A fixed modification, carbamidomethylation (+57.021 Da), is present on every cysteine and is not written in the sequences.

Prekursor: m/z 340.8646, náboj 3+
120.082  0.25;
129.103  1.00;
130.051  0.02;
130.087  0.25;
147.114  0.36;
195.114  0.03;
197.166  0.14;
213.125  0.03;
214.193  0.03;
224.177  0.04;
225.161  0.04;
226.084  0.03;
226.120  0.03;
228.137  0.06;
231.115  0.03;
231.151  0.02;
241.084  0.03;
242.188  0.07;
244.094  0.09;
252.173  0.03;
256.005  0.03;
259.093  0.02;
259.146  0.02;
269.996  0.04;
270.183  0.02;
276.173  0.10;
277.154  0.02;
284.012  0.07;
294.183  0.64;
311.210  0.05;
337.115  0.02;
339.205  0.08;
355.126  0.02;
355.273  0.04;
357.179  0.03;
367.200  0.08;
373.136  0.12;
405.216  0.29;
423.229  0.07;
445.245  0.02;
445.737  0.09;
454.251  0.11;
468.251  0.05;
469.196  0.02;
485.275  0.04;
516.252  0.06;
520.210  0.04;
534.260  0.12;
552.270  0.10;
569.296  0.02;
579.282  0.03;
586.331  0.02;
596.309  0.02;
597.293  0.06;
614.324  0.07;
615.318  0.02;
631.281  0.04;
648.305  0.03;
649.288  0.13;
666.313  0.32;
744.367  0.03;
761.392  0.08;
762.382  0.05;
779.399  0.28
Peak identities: y1 +K 147.114; y2 +F 294.183; y3 +E 423.229; y4 +E 552.270; y5 +N 666.313; y6 +I 779.399; y7++ +K 454.251; b2 +IK 242.188; b3 +I 355.273; y1-H2O 129.103; y1-NH3 130.087; y2-H2O 276.173; y2-NH3 277.154; y3-H2O 405.216; y4-H2O 534.260; y5-H2O 648.305; y5-NH3 649.288; y6-H2O 761.392; y7-H2O++ 445.245; y7-NH3++ 445.737; b2-H2O 224.177; b2-NH3 225.161; a2 214.193; internal NE-H2O 226.084; internal IN 228.137; internal EE-H2O 241.084; internal NE 244.094; internal EE 259.093; internal NEE-H2O 355.126; internal INE 357.179; internal NEE 373.136; internal KINE 485.275; internal NEEF 520.210; Imm-F 120.082
What it could be:
  IKINEEFK: high, 99%
Molecular formula: C47H77N11O14; Monoisotopic mass: 1019.5651 Da; Precursor mass error: +6.7 ppm; Bond coverage: 7 of 7; Protein's organism: Homo sapiens

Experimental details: The sample comes from Homo sapiens. The digesting enzyme was trypsin. Fragmentation = HCD.